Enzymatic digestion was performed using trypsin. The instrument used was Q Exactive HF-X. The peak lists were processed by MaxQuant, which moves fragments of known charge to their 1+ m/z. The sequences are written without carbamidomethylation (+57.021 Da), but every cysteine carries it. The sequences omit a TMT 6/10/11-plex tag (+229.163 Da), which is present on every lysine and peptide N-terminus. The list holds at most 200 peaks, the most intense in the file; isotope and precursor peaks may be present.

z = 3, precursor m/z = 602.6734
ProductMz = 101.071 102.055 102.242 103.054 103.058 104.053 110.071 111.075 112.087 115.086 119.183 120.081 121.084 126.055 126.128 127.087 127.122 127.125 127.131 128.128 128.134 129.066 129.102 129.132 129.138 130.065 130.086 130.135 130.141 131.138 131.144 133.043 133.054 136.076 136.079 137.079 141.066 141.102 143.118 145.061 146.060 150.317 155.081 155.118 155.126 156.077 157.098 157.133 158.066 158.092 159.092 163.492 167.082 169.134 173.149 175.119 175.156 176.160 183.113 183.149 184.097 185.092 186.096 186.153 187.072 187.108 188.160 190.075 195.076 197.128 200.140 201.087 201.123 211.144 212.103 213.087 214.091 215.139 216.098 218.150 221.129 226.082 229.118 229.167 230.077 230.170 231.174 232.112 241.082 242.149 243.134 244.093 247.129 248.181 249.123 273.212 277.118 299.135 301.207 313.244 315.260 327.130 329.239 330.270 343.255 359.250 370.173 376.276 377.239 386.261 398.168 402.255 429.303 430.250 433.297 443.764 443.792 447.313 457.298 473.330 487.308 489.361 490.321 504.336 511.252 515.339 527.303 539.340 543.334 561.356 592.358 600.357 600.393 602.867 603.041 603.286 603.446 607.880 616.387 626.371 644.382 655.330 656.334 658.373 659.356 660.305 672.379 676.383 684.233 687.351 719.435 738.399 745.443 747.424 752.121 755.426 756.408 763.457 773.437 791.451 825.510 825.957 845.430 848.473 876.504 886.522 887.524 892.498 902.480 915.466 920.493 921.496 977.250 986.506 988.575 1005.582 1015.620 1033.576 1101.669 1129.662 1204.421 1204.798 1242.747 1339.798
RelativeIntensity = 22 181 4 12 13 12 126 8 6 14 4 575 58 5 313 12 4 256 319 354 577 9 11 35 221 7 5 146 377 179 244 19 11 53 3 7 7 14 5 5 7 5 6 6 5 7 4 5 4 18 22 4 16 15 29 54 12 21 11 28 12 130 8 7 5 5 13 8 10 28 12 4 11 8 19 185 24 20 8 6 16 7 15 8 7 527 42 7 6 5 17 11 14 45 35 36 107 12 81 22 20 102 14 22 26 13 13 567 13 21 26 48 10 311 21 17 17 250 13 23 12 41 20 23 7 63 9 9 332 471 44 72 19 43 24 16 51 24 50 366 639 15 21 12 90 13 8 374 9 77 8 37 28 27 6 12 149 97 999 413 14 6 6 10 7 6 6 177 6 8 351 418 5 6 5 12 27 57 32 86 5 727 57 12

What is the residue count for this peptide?
Residues: 12.

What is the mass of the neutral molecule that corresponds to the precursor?
1804.998 Da, from (m/z − 1.00728) × 3.

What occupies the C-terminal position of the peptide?
Lysine [K].

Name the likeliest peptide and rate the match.
AELTFELPDNAK, probability 0.99

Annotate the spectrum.
y5+ 773.437
b4+ 644.382
reporter ion 128.134
immonium F 120.081
y1+ 376.276
whole tag 230.170
y3+ 561.356
b5+ 791.451
reporter ion 130.141
y4+ 676.383
b4-H2O+ 626.371
reporter ion 128.128
b6+ 920.493
b3+ 543.334
reporter ion 127.131
reporter ion 126.128
b2+ 430.250
reporter ion 127.125
y2+ 447.313
reporter ion 131.144
reporter ion 129.138
internal PD 213.087
immonium E 102.055
reporter ion 131.138
a6+ 892.498
y5-NH3+ 756.408
reporter ion 130.135
internal PD-CO 185.092
internal FE 277.118
internal PDN 327.130
a5+ 763.457
y4-NH3+ 659.356
b1+ 301.207
a3+ 515.339
immonium F isotope 121.084
b7+ 1033.576
a4+ 616.387
a2+ 402.255
whole tag isotope 231.174
a1+ 273.212
reporter ion 129.132
internal TF 249.123
internal LT-H2O 197.128
internal LP-CO 183.149
internal PDNA 398.168
internal PD isotope 214.091
internal LT 215.139
internal EL 243.134
y6++ 443.764
internal TF-CO 221.129
y1-NH3+ 359.250
immonium E isotope 103.058
a7+ 1005.582
y5-H2O+ 755.426
y4-H2O+ 658.373
y2-H2O+ 429.303
internal PD-CO isotope 186.096
internal LP 211.144
internal DN 230.077
y6+ isotope 887.524
y6+ 886.522
b6-H2O+ 902.480
reporter ion 127.122